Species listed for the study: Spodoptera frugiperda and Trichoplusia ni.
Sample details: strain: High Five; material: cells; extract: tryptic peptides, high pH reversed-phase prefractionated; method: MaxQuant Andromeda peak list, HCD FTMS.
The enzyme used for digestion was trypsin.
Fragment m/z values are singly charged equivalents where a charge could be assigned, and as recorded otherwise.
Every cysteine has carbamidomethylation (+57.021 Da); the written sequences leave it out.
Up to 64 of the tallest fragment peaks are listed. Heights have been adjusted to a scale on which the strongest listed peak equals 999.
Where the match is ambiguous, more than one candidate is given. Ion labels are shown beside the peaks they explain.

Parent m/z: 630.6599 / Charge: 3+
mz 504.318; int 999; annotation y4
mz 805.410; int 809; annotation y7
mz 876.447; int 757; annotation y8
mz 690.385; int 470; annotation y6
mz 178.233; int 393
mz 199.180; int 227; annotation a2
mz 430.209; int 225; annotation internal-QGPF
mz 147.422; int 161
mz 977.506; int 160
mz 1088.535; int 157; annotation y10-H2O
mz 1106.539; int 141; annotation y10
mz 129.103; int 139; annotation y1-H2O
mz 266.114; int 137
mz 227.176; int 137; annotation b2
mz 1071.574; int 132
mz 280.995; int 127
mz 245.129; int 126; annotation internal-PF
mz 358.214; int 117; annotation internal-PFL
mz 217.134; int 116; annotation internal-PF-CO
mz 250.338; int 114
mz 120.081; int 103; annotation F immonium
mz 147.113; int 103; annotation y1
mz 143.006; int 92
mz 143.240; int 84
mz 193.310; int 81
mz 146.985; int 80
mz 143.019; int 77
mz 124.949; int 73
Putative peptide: ILQGPFQETADGEPFLK (0.99)
Modifications: none; Chemical formula: C87H132N20O27; Precursor mass error: +0.4 ppm; Explained intensity: 73%; Backbone bonds with an ion: 7 of 16; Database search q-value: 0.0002; Protein match: Inositol 1,4,5-trisphosphate receptor (LOC113498357, A0A7E5W0L4); Residues: 504-520; Organism: Trichoplusia ni; Precursor neutral mass: 1888.958 Da; Order not shown by the fragments: Q3-Q7, E8-T9, G12-E13, P14-L16